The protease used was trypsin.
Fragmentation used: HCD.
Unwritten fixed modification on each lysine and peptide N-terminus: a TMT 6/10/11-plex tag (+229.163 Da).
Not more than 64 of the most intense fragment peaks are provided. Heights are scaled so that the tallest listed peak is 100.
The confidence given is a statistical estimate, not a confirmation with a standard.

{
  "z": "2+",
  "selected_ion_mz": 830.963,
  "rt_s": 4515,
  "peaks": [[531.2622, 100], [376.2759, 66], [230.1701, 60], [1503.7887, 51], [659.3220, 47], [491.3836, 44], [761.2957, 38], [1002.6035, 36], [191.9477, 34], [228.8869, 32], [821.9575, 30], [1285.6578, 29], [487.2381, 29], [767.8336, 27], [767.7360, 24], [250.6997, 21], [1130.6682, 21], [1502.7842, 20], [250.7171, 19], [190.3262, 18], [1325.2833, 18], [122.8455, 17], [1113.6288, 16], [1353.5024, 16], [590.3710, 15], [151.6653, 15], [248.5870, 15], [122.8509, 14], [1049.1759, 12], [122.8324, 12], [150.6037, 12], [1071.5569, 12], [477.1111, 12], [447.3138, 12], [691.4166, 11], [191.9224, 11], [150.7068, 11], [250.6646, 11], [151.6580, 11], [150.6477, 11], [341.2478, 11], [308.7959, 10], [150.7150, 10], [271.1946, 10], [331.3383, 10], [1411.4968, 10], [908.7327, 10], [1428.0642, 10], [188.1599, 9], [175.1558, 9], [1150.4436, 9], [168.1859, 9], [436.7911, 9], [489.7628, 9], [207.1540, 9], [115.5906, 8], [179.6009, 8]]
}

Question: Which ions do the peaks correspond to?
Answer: 376.2759 y1 | 590.3710 y3 | 691.4166 y4 | 1002.6035 y7 | 1130.6682 y8 | 531.2622 b3 | 659.3220 b4 | 1071.5569 b8 | 1285.6578 b10 | 1113.6288 y8-NH3 | 821.9575 precursor-H2O++ | 230.1701 whole tag

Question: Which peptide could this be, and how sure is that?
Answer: GEDQPTLTVDK (secure, 99%)